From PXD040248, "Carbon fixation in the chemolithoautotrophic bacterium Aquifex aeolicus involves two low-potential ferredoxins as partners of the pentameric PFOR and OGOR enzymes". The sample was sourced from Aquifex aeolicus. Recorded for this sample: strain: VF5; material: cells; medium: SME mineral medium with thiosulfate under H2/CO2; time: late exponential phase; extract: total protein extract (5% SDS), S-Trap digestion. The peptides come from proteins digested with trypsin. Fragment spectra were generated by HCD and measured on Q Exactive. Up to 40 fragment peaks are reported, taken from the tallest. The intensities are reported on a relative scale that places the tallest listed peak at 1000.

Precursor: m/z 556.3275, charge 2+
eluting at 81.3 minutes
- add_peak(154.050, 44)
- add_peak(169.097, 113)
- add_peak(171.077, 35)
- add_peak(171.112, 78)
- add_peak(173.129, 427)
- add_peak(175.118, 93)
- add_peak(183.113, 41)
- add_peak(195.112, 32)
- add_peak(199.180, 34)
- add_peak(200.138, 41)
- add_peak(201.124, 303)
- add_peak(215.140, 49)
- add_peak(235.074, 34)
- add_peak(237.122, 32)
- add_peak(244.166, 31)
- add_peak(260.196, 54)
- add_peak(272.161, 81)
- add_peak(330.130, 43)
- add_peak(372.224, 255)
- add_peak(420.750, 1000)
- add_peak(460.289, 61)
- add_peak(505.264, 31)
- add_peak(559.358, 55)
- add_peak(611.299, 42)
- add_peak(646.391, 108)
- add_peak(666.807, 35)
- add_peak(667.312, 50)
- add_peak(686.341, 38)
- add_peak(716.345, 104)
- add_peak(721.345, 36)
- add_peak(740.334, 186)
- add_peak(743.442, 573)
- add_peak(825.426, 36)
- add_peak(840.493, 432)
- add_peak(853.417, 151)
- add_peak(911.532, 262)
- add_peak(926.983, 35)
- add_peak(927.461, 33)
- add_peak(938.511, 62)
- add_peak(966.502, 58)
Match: SIAPPSVIATR
Chance of being right: 99%
Lower-ranked matches: n/a
Modifications: none
Precursor error: +0.7 ppm
Explained intensity: 74%
Bonds covered: 7 of 10
Protein: citrate synthase (unknown stereospecificity) (gltA, O66541)
Position in protein: 66-76
Taxon: Aquifex aeolicus
Observed mass: 1110.640 Da
Cleavage: one end was not made by the enzyme
Order taken from the database: S1-I2, I8-T10
Fragment ions: 169.10 int AP, 173.13 a2, 175.12 y1, 183.11 b2-H2O, 195.11 int PP, 201.12 b2, 244.17 a3, 272.16 b3, 372.22 y7++, 420.75 y8++, 460.29 y4, 559.36 y5, 646.39 y6, 743.44 y7, 840.49 y8, 911.53 y9